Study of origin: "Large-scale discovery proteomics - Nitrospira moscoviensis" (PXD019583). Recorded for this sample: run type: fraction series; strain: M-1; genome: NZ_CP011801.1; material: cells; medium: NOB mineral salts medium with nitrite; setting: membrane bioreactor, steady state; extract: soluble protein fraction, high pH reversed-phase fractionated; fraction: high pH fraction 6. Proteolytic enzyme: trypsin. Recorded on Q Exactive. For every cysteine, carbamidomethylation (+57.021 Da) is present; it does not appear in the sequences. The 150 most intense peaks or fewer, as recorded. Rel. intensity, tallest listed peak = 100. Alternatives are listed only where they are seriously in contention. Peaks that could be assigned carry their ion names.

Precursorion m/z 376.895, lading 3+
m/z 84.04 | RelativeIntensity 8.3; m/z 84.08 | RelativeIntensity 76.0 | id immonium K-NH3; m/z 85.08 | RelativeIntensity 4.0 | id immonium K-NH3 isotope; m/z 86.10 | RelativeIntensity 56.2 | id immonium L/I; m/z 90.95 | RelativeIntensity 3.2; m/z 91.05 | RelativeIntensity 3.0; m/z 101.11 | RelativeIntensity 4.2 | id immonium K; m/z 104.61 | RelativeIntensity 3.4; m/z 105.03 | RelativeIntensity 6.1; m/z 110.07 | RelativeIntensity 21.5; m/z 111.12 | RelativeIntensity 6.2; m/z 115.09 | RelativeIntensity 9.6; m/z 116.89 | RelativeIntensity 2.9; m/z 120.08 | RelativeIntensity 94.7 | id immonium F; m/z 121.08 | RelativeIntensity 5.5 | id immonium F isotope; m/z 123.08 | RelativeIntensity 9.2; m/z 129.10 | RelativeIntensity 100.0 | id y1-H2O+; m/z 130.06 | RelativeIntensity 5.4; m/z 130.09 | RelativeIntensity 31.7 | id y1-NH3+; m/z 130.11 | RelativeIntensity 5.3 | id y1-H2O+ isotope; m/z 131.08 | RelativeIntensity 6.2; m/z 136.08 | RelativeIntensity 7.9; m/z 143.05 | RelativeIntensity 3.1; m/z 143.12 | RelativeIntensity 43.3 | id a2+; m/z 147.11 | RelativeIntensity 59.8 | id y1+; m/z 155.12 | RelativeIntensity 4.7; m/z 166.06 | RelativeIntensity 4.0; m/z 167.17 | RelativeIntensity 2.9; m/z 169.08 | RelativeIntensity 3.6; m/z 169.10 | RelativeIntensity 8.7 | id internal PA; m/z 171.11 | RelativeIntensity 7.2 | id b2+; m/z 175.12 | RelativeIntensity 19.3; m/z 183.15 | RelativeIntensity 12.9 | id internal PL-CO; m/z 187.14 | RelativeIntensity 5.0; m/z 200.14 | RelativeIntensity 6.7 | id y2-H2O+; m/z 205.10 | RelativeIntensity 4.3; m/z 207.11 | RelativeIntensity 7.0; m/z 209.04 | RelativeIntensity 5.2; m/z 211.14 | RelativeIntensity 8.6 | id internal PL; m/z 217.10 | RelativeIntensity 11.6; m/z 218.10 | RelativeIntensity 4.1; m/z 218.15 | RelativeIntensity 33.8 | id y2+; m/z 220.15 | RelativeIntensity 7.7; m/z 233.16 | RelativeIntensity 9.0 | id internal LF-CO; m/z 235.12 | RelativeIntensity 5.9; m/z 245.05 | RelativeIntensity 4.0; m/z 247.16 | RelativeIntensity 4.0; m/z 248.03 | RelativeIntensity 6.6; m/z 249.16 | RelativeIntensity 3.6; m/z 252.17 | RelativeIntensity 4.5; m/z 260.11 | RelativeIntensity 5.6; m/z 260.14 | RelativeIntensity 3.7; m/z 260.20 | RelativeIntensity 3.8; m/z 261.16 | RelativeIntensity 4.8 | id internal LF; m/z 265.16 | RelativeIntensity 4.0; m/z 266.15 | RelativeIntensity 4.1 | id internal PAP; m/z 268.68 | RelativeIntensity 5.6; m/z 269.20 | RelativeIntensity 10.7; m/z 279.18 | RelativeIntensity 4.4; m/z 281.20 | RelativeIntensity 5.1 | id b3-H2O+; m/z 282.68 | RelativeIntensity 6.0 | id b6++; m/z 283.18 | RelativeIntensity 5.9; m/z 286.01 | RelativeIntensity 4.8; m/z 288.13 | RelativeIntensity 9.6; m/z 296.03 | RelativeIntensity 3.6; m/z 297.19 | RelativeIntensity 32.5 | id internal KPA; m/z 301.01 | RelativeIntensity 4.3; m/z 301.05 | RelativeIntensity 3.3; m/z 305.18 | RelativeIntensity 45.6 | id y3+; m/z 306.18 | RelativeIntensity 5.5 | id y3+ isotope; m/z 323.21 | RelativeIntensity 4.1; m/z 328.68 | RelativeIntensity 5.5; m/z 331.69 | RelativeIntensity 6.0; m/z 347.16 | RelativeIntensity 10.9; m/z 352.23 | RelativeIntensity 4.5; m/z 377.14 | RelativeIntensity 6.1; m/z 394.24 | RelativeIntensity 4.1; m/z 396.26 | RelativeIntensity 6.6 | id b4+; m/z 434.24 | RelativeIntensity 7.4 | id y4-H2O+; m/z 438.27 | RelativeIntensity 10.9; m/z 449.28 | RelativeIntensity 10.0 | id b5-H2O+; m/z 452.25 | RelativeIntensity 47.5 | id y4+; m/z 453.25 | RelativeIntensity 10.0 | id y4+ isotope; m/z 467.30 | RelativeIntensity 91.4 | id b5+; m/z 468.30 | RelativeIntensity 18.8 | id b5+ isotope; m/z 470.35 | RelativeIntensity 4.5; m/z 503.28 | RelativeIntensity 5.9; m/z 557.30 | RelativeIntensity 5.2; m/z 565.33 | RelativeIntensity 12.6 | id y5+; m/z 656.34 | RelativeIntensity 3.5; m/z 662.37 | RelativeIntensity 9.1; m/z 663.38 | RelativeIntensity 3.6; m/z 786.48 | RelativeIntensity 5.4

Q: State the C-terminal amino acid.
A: The residue is lysine (K).

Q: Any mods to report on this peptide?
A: No, none.

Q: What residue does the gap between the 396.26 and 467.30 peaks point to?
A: That is a gap of 71.04, so it matches alanine (A) (residue mass 71.04).

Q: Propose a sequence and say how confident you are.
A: GIKPAPLFSAK
ID confidence: very high
Alternative assignments: none close

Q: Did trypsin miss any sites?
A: None.